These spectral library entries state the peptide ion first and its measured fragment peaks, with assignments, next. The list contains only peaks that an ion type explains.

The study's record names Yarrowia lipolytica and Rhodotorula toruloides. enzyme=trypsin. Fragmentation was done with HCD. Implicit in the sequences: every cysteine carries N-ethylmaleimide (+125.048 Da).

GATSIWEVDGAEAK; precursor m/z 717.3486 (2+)
129.101, 7.5 <y(1)-H2O>
130.085, 5.4 <y(1)-NH3>
147.113, 6.5 <y(1)>
201.122, 5.0 <y(2)-NH3>
230.113, 3.4 <b(3)>
299.134, 17.0 <b(4)-H2O>
317.146, 4.7 <b(4)>
412.220, 14.4 <b(5)-H2O>
475.254, 9.2 <y(5)>
550.775, 4.4 <y(10)-NH3(2+)>
590.273, 18.6 <y(6)>
689.350, 11.3 <y(7)>
800.379, 5.6 <y(8)-H2O>
818.390, 25.0 <y(8)>
1004.467, 100.0 <y(9)>
1117.549, 15.6 <y(10)>
1204.570, 10.3 <y(11)>
Match confidence: 99%

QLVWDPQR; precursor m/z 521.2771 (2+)
159.091, 18.9 <imm(W)>
175.118, 9.9 <y(1)>
214.154, 27.4 <a(2)>
224.139, 15.3 <b(2)-H2O>
225.122, 3.1 <b(2)-NH3>
242.149, 16.1 <b(2)>
286.154, 3.5 <y(2)-NH3>
302.112, 7.0 <internal WD>
323.208, 9.9 <b(3)-H2O>
324.192, 5.4 <b(3)-NH3>
341.218, 10.4 <b(3)>
342.658, 11.0 <y(5)-NH3(2+)>
351.171, 4.1 <y(5)(2+)>
382.218, 3.0 <y(3)-H2O>
383.206, 3.9 <y(3)-NH3>
400.230, 100.0 <y(3)>
400.704, 2.4 <y(6)(2+)>
401.184, 4.0 <internal VWD>
498.238, 2.0 <internal VWDP>
509.290, 2.1 <b(4)-H2O>
510.272, 6.2 <b(4)-NH3>
512.272, 85.4 <p-H2O(2+)>
515.258, 32.5 <y(4)>
624.314, 22.3 <b(5)-H2O>
701.336, 67.8 <y(5)>
800.404, 59.9 <y(6)>
913.490, 5.8 <y(7)>
Match confidence: 99%

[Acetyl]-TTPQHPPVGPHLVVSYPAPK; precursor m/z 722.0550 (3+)
110.071, 12.2 <imm(H)>
129.101, 9.7 <y(1)-H2O>
147.113, 9.7 <y(1)>
226.120, 10.3 <internal PQ>
226.155, 10.5 <y(2)-H2O>
244.166, 36.4 <y(2)>
363.177, 7.7 <internal PQH>
412.253, 10.1 <y(4)>
596.303, 25.8 <b(11)(2+)>
607.285, 16.3 <b(5)>
640.691, 51.1 <y(18)(3+)>
652.842, 11.1 <b(12)(2+)>
662.347, 9.3 <y(6)>
702.375, 22.6 <b(13)(2+)>
716.064, 15.8 <p-H2O(3+)>
751.904, 10.6 <b(14)(2+)>
761.424, 12.7 <y(7)>
779.446, 100.0 <y(15)(2+)>
786.428, 13.3 <b(15)-H2O(2+)>
838.981, 9.7 <y(16)-H2O(2+)>
847.975, 12.0 <y(16)(2+)>
860.492, 24.4 <y(8)>
867.958, 12.3 <b(16)-H2O(2+)>
960.529, 22.1 <y(18)(2+)>
961.008, 15.5 <b(18)(2+)>
973.578, 6.1 <y(9)>
Match confidence: 99%